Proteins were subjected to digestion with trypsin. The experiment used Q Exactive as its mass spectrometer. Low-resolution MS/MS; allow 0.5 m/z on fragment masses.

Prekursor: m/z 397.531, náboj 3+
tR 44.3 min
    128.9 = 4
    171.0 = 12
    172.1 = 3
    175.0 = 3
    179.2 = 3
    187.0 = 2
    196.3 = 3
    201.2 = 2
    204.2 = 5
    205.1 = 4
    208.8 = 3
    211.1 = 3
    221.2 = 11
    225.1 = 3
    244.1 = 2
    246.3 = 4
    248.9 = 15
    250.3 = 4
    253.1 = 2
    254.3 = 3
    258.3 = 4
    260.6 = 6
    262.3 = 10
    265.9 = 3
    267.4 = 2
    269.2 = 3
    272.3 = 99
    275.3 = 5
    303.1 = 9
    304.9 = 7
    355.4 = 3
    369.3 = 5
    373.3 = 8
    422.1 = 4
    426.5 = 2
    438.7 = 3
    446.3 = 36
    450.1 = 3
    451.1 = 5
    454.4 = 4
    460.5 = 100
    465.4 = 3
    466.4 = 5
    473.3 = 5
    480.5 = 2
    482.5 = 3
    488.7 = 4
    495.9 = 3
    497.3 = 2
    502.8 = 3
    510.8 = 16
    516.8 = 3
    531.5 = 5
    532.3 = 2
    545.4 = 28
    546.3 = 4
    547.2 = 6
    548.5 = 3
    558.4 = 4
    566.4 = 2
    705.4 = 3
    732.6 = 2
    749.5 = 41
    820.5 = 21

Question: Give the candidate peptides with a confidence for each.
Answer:
1. VANFDEKDPR 0.98

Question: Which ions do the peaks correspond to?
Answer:
460.5  b8++
272.3  y2
510.8  y8++
171.0  b2
303.1  y7+++
547.2  b5
175.0  y1